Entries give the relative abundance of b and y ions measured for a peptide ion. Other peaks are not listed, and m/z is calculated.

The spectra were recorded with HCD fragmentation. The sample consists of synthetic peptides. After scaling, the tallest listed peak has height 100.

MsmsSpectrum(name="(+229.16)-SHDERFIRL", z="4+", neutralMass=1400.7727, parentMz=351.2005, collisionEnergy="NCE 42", peak_mz=[132.102, 227.634, 285.148, 285.482, 288.203, 317.202, 349.669, 352.732, 401.287, 417.253, 427.720, 454.261, 474.767, 548.355, 569.288], intensity=[8.0, 40.0, 36.0, 8.0, 100.0, 96.0, 4.0, 4.0, 32.0, 28.0, 8.0, 20.0, 8.0, 36.0, 16.0], label=["y1", "b2++", "b3++", "b5+++", "y2", "b1", "b4++", "y5++", "y3", "y6++", "b5++", "b2", "y7++", "y4", "b3"])

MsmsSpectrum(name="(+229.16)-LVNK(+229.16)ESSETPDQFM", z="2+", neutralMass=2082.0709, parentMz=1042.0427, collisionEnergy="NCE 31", peak_mz=[150.058, 297.127, 343.254, 425.185, 442.323, 556.366, 608.869, 637.265, 673.390, 723.914, 738.313, 772.440, 829.954, 893.983, 913.624, 967.517, 1129.698, 1345.773, 1446.820], intensity=[3.0, 4.0, 13.0, 3.0, 9.0, 4.0, 5.0, 23.0, 30.0, 60.0, 5.0, 2.0, 100.0, 60.0, 3.0, 30.0, 2.0, 8.0, 10.0], label=["y1", "y2", "b1", "y3", "b2", "b3", "b7++", "y5", "b8++", "b9++", "y6", "b10++", "b11++", "b12++", "b4", "b13++", "b6", "b8", "b9"])

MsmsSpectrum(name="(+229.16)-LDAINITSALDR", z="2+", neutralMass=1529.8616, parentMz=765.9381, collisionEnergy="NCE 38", peak_mz=[175.119, 290.146, 343.254, 403.230, 458.281, 474.267, 529.318, 561.299, 642.402, 662.347, 756.445, 775.431, 869.529, 889.474, 970.577, 1002.558, 1057.609, 1073.595, 1128.646, 1188.622, 1241.730, 1356.757], intensity=[100.0, 6.0, 28.0, 3.0, 83.0, 6.0, 43.0, 8.0, 32.0, 11.0, 69.0, 9.0, 20.0, 19.0, 9.0, 12.0, 5.0, 46.0, 7.0, 28.0, 3.0, 16.0], label=["y1", "y2", "b1", "y3", "b2", "y4", "b3", "y5", "b4", "y6", "b5", "y7", "b6", "y8", "b7", "y9", "b8", "y10", "b9", "y11", "b10", "b11"])